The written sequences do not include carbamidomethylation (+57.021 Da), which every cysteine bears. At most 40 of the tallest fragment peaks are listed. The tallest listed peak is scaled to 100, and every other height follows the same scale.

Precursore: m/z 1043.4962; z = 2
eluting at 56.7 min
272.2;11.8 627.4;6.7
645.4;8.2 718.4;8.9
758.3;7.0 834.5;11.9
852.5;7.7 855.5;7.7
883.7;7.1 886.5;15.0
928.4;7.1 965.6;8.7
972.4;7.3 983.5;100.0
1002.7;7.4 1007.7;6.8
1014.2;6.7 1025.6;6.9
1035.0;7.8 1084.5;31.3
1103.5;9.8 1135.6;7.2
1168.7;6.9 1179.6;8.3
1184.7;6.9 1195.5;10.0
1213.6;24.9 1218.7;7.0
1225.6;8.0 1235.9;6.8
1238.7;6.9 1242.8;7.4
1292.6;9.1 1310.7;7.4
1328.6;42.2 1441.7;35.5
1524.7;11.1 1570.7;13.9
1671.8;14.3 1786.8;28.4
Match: WLDTELDETPPARPVTDM
P(correct): 99%
Chemical formula: C91H140N22O32S; Monoisotopic mass: 2084.9725 Da; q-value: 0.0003; Source protein: NADH dehydrogenase [ubiquinone] 1 alpha subcomplex subunit 9, mitochondrial (NDUFA9, A0A6J0V008); Position in protein: 363-380; Measured neutral mass: 2084.978 Da; Order not fixed by the main ion series: W1-L2, P11-A12, P14-M18
Assignments: a2 at 272.2; b5-H2O at 627.4; b5 at 645.4; y6 at 718.4; b6 at 758.3; b7-H2O at 855.5; y8 at 886.5; y9 at 983.5; y10 at 1084.5; b9 at 1103.5; y11-H2O at 1195.5; y11 at 1213.6; y12-H2O at 1310.7; y12 at 1328.6; y13 at 1441.7; b13 at 1524.7; y14 at 1570.7; y15 at 1671.8; y16 at 1786.8

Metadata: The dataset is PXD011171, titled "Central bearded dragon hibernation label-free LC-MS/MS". Organism: Pogona vitticeps. The proteins were cleaved with trypsin. Tandem mass spectra were obtained on Orbitrap Fusion Lumos. MS2 resolution: low (0.5 m/z tolerance).